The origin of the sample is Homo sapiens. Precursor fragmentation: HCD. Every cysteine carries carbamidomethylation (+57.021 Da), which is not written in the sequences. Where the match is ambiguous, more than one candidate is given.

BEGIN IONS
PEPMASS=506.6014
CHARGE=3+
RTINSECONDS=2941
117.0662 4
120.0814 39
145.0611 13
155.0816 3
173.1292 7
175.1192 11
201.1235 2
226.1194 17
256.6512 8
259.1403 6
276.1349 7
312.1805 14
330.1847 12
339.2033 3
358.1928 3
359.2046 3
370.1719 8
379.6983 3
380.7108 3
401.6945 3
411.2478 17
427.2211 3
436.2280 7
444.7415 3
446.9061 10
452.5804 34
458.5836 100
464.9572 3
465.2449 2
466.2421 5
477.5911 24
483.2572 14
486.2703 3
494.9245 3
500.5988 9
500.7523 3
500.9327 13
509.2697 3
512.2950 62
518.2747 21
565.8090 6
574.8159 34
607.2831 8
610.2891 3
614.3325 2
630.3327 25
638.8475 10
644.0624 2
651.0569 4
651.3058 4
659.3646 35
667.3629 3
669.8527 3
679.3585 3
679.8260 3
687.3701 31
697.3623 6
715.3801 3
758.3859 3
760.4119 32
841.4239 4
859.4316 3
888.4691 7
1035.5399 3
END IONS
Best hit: SGPQLFQTFTVHR
Probability: 0.99
Mods: none
Formula: C69H104N20O19
Intensity explained: 84%
Observed mass: 1516.782 Da
Order not shown by the fragments: none
Peak labels: 175.12 is y1, 312.18 is y2, 411.25 is y3, 512.30 is y4, 256.65 is y4++, 659.36 is y5, 330.18 is y5++, 760.41 is y6, 380.71 is y6++, 888.47 is y7, 444.74 is y7++, 1035.54 is y8, 518.27 is y8++, 574.82 is y9++, 638.85 is y10++, 687.37 is y11++, 458.58 is y11+++, 477.59 is y12+++, 145.06 is b2, 370.17 is b4, 483.26 is b5, 630.33 is b6, 758.39 is b7, 859.43 is b8, 436.23 is y7-NH3++, 509.27 is y8-H2O++, 565.81 is y9-H2O++, 465.24 is b5-H2O, 841.42 is b8-H2O, 117.07 is a2, 500.60 is p-H2O+++, 155.08 is internal GP, 173.13 is internal TV-CO, 201.12 is internal TV, 226.12 is internal PQ, 276.13 is internal FQ, 339.20 is internal PQL, 486.27 is internal PQLF, 614.33 is internal PQLFQ, 715.38 is internal PQLFQT, 120.08 is Imm-F, 500.93 is p-H2O+++ isotope